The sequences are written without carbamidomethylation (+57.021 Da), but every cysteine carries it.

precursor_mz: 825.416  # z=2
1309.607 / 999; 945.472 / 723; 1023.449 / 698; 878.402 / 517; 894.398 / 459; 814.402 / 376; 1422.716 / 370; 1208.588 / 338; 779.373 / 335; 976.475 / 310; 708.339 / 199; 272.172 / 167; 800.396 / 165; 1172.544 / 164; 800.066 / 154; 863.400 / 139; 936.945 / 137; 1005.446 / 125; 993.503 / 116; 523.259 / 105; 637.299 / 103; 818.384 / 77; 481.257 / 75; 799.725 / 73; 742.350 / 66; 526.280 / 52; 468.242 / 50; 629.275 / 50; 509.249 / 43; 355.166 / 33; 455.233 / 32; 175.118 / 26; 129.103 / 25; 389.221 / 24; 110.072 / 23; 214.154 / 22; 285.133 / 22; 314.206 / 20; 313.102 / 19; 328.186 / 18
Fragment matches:
175.118	y1+ +R
523.259	y4+ +NYA
637.299	y5+ +N
708.339	y6+ +A
779.373	y7+ +A
894.398	y8+ +D
1023.449	y9+ +E
1005.446	y9-H2O+
214.154	a2+
314.206	int. LIS
Matches:
1. QLISGKEDAANNYAR, probability 0.99
Mods: none | Chemical formula: C69H112N22O25 | Theoretical neutral mass: 1648.8169 Da | Explained intensity: 28% | Cleavages seen: 7 of 14 | Measured neutral mass: 1648.817 Da | Termini: one end was not made by the enzyme | Order not shown by the fragments: Q1-K6, N12-A14

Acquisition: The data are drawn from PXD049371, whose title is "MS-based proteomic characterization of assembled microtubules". Species of origin: Bos taurus. Protease used: trypsin. The mass spectrometer was Q Exactive HF.